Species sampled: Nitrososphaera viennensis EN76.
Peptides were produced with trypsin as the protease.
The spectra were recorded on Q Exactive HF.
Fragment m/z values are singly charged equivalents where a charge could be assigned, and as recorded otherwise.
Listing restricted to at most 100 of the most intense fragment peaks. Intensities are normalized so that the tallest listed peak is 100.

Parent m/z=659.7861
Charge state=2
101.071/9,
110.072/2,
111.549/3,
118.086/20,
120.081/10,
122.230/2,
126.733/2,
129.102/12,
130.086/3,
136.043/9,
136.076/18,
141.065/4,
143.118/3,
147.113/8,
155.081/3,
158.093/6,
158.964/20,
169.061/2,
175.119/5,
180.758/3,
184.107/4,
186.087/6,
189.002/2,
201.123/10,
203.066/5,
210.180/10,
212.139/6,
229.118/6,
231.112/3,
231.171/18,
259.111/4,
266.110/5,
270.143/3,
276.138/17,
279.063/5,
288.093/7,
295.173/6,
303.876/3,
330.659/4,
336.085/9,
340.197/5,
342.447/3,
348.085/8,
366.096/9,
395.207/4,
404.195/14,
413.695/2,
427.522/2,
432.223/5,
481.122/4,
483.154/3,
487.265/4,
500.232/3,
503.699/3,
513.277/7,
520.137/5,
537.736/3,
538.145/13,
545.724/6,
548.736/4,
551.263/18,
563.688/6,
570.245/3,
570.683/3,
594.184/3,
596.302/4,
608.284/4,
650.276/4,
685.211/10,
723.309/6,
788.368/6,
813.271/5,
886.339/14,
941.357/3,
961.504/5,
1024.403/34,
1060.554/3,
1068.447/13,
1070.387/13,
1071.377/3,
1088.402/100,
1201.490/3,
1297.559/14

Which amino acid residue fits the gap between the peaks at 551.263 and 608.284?
The gap comes to 57.021. The residue that fits is glycine (G), residue mass 57.021.

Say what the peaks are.
ion	m/z
y1 +V	118.086
y2 +L	231.171
b2 +M[+15.9949]K	276.138
b3 +Q	404.195
b4 +F	551.263
b5 +G	608.284
b6 +D	723.309
b7 +M[+31.9898]	886.339
b9 +SD	1088.402
b10 +L	1201.490
b2-CH4SO	212.139
b2-NH3	259.111
b3-CH4SO	340.197
b4-CH4SO	487.265
b9-CH4SO	1024.403
b9-H2O	1070.387
b9-NH3	1071.377
internal-GDM[+31.9898]	336.085
internal-DM[+31.9898]S-H2O	348.085
internal-DM[+31.9898]S	366.096
internal-DM[+31.9898]SD	481.122
internal-FGDM[+31.9898]	483.154
immonium Q	101.071
immonium F	120.081

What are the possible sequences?
- M[+15.9949]KQFGDM[+31.9898]SDLV 90%